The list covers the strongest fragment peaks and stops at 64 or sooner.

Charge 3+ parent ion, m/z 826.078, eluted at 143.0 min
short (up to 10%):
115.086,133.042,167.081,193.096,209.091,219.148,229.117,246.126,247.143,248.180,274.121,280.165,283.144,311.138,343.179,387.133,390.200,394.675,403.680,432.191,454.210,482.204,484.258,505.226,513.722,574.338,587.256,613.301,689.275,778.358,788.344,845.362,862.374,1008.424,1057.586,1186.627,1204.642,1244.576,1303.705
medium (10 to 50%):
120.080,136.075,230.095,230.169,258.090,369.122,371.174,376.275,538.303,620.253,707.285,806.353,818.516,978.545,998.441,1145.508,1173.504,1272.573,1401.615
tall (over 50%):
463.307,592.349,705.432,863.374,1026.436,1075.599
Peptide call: [+229.1629]-C[+57.0215]DDSVGYFVEPC[+57.0215]IIESK[+229.1629] - near certain, 99%
Molecular formula: C103[13C]8H172N22[15N]2O35S2
Intensity explained: 94%
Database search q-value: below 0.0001
Protein: Multifunctional fusion protein (ALDH4A1, A0ABI7YPM2)
Protein's organism: Felis catus
Observed mass: 2475.212 Da
Residues whose order the peaks leave open: none
Peak labels: 376.275 = y1, 463.307 = y2, 592.349 = y3, 705.432 = y4, 818.516 = y5, 978.545 = y6, 1075.599 = y7, 538.303 = y7(2+), 1204.642 = y8, 1303.705 = y9, 390.200 = b1, 505.226 = b2, 620.253 = b3, 707.285 = b4, 806.353 = b5, 863.374 = b6, 1026.436 = b7, 1173.504 = b8, 1272.573 = b9, 1401.615 = b10, 574.338 = y3-18, 1057.586 = y7-18, 1186.627 = y8-18, 689.275 = b4-18, 788.344 = b5-18, 845.362 = b6-18, 1008.424 = b7-18, 778.358 = a5, 998.441 = a7, 1145.508 = a8, 1244.576 = a9, 219.148 = internal FV-28, 229.117 = internal VE, 230.095 = internal PC[+57.0215]-28, 246.126 = internal C[+57.0215]I-28, 247.143 = internal FV, 258.090 = internal PC[+57.0215], 274.121 = internal C[+57.0215]I, 283.144 = internal YF-28, 311.138 = internal YF, 369.122 = internal EPC[+57.0215]-18, 371.174 = internal PC[+57.0215]I, 387.133 = internal EPC[+57.0215], 484.258 = internal PC[+57.0215]II, 613.301 = internal PC[+57.0215]IIE, 120.080 = imm. F, 133.042 = imm. C(cam), 136.075 = imm. Y, 230.169 = whole tag

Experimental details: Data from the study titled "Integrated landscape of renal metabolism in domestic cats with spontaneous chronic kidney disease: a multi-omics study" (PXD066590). The sample was obtained from Felis catus. The sample was digested using trypsin. Spectra were acquired on Orbitrap Fusion Lumos.